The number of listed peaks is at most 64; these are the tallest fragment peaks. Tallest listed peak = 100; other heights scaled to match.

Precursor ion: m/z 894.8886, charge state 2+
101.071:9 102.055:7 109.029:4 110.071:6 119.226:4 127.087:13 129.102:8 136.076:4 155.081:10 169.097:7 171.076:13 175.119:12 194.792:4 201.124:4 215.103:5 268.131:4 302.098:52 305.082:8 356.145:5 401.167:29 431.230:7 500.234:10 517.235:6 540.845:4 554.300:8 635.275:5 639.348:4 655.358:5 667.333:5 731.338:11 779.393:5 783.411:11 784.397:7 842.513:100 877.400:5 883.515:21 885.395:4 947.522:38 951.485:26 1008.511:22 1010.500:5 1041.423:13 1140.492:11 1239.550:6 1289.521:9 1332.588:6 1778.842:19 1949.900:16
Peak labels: 885.395 (y7); 302.098 (b3 +DGE); 401.167 (b4 +V); 500.234 (b5 +V); 101.071 (immonium Q); 102.055 (immonium E); 110.071 (immonium H)
Putative IDs:
1. DGEVVSESTQHQQDVM | 0.90
Molecular formula: C71H113N21O31S
Theoretical neutral mass: 1787.7632 Da
Mass error: -0.3 ppm
Share of listed intensity explained: 20%
Backbone bonds with an ion: 4 of 15
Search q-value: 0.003
Protein's organism: Danio rerio
Stretches of unproven order: D1-E3, S6-T9, Q10-M16

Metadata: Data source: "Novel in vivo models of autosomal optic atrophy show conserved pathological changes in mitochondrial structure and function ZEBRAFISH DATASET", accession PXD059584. This sample is of Danio rerio origin. Sample conditions: material: larval heads. Cleaved with trypsin. The instrument was Q Exactive. Processing: isotope clusters collapsed and converted to charge 1; other peaks left as measured.